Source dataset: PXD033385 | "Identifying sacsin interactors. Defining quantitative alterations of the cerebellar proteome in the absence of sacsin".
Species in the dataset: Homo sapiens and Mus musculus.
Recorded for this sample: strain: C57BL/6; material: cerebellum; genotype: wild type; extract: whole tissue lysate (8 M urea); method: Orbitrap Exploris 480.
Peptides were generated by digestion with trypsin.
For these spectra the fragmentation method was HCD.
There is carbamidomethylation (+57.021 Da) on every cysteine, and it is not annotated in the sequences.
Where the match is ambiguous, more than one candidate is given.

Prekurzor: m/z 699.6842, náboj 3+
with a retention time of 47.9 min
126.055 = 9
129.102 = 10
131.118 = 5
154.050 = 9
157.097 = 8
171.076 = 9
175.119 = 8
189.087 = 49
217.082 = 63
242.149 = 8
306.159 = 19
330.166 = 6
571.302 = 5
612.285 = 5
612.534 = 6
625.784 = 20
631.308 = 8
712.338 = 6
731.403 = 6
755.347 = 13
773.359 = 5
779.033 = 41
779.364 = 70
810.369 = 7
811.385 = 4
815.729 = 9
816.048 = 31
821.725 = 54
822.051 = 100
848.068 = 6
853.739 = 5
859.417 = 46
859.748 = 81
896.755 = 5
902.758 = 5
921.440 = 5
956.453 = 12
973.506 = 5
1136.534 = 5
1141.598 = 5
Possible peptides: {"(+43.01)-IVYGHLDDPANQEIERGK": 0.40}
Fragment annotation:
mz,ion
731.403,y6
973.506,y8
1141.598,y10
571.302,y10^2+
921.440,y16^2+
157.097,b1
956.453,b8
129.102,a1